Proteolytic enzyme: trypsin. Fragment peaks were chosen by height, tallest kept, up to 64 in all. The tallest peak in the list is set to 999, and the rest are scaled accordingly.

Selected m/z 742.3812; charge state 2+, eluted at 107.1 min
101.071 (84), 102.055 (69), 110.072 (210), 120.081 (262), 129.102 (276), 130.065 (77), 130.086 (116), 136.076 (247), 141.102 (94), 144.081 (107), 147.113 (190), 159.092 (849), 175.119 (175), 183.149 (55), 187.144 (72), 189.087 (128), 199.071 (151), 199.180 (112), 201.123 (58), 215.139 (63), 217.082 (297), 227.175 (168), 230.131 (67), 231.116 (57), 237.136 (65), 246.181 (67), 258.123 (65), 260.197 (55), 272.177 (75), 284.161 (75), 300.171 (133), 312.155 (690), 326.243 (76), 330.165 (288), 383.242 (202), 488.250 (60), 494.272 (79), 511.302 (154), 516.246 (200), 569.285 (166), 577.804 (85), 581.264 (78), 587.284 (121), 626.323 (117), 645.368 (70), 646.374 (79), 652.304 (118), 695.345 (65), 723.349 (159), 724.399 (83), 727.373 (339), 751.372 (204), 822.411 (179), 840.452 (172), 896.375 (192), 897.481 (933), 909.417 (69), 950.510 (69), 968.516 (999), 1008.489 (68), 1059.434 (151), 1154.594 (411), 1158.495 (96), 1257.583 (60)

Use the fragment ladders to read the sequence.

Precursor at m/z 742.3812 and 2+, hence neutral mass 1482.748 Da.

y-ion ladder, read starting at the C-terminus, from H2O plus a proton (19.018):
y1 147.113: +128.095 = K
y2 246.181: +99.068 = V
y3 383.242: +137.061 = H
y4 511.302: +128.060 = Q
y5 626.323: +115.021 = D
y6 727.373: +101.050 = T
y7 840.452: +113.079 = L/I
y8 897.481: +57.029 = G
y9 968.516: +71.035 = A
y10 1154.594: +186.078 = W
Gap between the last y ion and the whole peptide (MH+): 329.16 = an unassigned stretch

b series, N-terminal residue first, counted from a proton (1.007):
b2 217.082: +216.075 = possibly D + T, or E + S
b3 330.165: +113.083 = L/I
b4 516.246: +186.081 = W
b5 587.284: +71.038 = A

These steps get as far as [216.075]LWAGLTDQHVK, leaving the gaps open. Read L as L or I.

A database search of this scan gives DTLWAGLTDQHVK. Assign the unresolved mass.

216.075: DT, 216.075 by calculation
Whole peptide: calculated 1482.747 Da, measured 1482.748.

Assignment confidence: secure
Peak annotations: 147.113 y1, 246.181 y2, 383.242 y3, 511.302 y4, 626.323 y5, 727.373 y6, 840.452 y7, 897.481 y8, 968.516 y9, 1154.594 y10, 577.804 y10^2+, 217.082 b2, 330.165 b3, 516.246 b4, 587.284 b5, 129.102 y1-H2O, 130.086 y1-NH3, 494.272 y4-NH3, 950.510 y9-H2O, 569.285 y10-NH3^2+, 199.071 b2-H2O, 312.155 b3-H2O, 189.087 a2, 488.250 a4, 187.144 int. TL-CO, 215.139 int. TL, 230.131 int. WA-CO, 237.136 int. HV, 258.123 int. WA, 272.177 int. LW-CO, 300.171 int. LW, 101.071 Imm-Q, 110.072 Imm-H, 159.092 Imm-W